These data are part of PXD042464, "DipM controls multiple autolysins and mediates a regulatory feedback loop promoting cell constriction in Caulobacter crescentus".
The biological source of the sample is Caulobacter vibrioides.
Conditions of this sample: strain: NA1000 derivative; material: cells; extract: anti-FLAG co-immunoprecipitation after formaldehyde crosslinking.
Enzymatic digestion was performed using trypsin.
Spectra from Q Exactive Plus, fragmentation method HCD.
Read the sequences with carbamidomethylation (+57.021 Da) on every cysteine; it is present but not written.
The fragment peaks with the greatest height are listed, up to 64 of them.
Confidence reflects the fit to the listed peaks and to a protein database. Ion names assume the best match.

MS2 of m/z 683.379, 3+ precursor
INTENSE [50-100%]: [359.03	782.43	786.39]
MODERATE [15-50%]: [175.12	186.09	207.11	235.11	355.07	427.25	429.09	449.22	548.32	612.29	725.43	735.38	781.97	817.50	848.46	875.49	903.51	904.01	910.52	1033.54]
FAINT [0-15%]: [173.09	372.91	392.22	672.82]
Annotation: 175.12: y1; 548.32: y4; 782.43: y6; 910.52: y7; 725.43: y12++; 781.97: y13++; 817.50: y14++; 903.51: y16++; 427.25: int(ALIE); 904.01: y16++ isotope
Sequence: GGQGDALIELAIKPHPIYR, 0.90
Elemental formula: C93H150N26O26 | Theoretical neutral mass: 2047.1215 Da | Share of listed intensity explained: 35% | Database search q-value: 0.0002 | From protein: DnaJ-class molecular chaperone (CCNA_02860, A0A0H3CBN0) | Position in protein: 199-217 | Order taken from the database: G1-Q3, G4-D5, I8-I12, P14-H15, P16-Y18